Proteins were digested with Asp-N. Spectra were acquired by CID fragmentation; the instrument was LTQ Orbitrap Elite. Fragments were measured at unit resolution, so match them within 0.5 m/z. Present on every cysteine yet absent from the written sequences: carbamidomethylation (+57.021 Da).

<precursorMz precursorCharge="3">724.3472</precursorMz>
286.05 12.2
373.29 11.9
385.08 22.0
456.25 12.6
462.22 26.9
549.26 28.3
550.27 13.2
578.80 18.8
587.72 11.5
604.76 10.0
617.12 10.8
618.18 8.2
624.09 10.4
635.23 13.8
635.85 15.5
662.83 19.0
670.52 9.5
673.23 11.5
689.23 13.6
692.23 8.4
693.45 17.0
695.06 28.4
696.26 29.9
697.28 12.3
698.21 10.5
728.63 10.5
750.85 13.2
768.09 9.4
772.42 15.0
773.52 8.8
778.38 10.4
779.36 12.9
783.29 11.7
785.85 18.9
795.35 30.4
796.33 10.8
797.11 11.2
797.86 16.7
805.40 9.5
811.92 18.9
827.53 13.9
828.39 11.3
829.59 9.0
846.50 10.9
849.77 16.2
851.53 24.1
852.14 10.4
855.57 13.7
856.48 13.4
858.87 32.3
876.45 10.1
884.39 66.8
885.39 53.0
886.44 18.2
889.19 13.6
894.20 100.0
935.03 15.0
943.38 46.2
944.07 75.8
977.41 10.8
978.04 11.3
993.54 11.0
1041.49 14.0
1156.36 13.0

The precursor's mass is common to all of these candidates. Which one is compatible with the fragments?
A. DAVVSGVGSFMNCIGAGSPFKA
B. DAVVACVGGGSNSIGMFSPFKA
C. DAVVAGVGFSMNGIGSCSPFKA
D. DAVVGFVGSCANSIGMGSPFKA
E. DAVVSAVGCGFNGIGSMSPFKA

Result: B, DAVVACVGGGSNSIGMFSPFKA.

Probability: 99%
Annotation: 894.20 [y18^2+], 884.39 [y8], 943.38 [y19^2+], 858.87 [y17^2+], 696.26 [y6], 549.26 [y5], 462.22 [y4], 385.08 [b4], 811.92 [b17^2+], 772.42 [b8], 1041.49 [b21^2+], 827.53 [y7], 855.57 [b18^2+], 550.27 [y5 isotope], 456.25 [b5], 286.05 [b3], 587.72 [b13^2+], 846.50 [b18-H2O^2+], 977.41 [b20^2+], 778.38 [y16^2+], 773.52 [b8 isotope]